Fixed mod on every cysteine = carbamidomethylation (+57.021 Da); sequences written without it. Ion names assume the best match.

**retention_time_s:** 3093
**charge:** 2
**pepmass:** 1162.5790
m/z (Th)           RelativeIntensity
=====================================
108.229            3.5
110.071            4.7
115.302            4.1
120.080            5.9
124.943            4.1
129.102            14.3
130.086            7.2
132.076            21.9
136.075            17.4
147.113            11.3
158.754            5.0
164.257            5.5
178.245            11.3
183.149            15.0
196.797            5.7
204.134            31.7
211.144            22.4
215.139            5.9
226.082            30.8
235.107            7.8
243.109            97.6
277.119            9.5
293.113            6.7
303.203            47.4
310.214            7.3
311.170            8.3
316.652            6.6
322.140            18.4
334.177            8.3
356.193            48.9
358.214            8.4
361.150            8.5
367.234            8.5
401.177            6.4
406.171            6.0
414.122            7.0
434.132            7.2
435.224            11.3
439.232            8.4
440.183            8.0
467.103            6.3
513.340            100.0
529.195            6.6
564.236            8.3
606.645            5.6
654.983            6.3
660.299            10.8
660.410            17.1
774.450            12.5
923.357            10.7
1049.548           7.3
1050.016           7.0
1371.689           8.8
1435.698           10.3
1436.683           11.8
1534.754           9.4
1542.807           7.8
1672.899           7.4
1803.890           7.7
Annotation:
imm(F) 120.080
y1-H2O 129.102
y1-NH3 130.086
imm(Y) 136.075
y1 147.113
int. PI-CO 183.149
y2 204.134
int. PI 211.144
int. IT 215.139
b2-NH3 226.082
b2 243.109
y3 303.203
int. PIV 310.214
int. TGY 322.140
int. GYL 334.177
b3 356.193
int. FPI 358.214
int. PIVG 367.234
int. NDGM[+15.9949] 434.132
int. ITGY 435.224
b4-H2O 439.232
y5 513.340
b6-NH3 660.299
y6 660.410
y7 774.450
y13-CH4SO 1371.689
y13 1435.698
y14 1534.754
Hits:
1. NQITGYLVDNDGM[+15.9949]INFPIVGK [99%]
Elemental formula: C103H162N26O33S
Calculated mass: 2323.1518 Da
Intensity explained: 72%
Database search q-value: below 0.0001
Precursor neutral mass: 2323.143 Da

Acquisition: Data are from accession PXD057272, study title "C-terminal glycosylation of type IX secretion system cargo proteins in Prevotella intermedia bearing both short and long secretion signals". The sample comes from Prevotella intermedia ATCC 25611 = DSM 20706. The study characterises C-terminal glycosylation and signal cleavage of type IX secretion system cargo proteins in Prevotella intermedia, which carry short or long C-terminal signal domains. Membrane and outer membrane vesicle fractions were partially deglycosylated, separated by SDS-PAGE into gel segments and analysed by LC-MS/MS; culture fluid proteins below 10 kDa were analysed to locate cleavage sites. The sample: strain: ATCC 25611; medium: brain-heart infusion and tryptic soy broth with hemin, vitamin K and cysteine; time: 24 h growth. For digestion, trypsin was used. These spectra were measured on Orbitrap Fusion Lumos.